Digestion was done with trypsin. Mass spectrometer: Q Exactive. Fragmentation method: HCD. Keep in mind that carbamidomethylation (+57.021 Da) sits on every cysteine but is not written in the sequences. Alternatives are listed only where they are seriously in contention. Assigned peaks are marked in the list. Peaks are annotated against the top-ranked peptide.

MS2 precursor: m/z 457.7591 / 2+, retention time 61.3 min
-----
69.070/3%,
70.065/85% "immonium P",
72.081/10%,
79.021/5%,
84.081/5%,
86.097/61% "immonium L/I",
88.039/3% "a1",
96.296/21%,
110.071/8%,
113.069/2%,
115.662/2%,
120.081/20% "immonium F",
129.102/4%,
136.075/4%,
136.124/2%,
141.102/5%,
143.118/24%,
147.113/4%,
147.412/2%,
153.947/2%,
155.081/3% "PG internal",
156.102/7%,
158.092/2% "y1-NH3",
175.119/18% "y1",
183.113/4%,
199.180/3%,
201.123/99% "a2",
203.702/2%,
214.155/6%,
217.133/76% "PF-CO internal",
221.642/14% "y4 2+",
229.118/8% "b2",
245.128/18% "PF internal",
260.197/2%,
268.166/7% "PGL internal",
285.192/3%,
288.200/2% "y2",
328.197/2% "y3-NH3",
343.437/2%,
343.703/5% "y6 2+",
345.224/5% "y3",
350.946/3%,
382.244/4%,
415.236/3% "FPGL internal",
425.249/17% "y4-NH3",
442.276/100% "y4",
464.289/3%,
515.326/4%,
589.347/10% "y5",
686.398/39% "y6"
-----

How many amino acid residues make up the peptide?
Residue count: 8.

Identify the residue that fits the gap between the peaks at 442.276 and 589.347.
They sit 147.071 apart, and that matches phenylalanine (F) (residue mass 147.068).

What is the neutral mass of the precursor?
913.504 Da, where the mass equals 2 times (m/z − 1.00728).

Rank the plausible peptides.
DIPFPGLR
Assignment confidence: secure

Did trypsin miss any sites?
None.

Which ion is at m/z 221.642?
m/z 221.642 is identified as y4 2+, representing the last 4 residues (PGLR), charge 2+.